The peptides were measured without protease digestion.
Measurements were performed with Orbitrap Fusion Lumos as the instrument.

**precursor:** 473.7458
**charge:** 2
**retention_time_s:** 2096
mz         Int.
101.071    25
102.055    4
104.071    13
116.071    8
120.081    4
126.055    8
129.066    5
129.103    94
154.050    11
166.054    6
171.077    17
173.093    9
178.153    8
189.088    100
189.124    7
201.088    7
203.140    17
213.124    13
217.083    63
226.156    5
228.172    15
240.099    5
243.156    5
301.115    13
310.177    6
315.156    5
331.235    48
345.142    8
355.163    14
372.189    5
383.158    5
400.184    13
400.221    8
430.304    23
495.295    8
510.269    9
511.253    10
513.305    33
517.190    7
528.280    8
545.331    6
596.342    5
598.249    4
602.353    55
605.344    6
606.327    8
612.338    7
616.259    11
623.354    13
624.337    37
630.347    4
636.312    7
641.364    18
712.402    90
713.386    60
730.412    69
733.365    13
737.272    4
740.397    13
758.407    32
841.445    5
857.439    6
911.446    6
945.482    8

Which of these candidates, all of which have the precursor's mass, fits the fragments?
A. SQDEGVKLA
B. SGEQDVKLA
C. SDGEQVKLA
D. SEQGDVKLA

Final answer: D, SEQGDVKLA. b and y ions that find a matching peak: 6 for A, 7 for B, 6 for C and 11 for D.

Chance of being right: 0.99
Peak identities:
101.07 immonium Q
102.06 immonium E
189.09 a2
203.14 y2
217.08 b2
228.17 internal VK
301.12 internal QGD
331.24 y3
345.14 b3
400.18 internal QGDV
400.22 internal GDVK
430.30 y4
517.19 b5
545.33 y5
598.25 b6-H2O
602.35 y6
616.26 b6
712.40 y7-H2O
713.39 y7-NH3
730.41 y7
841.45 y8-H2O
857.44 b8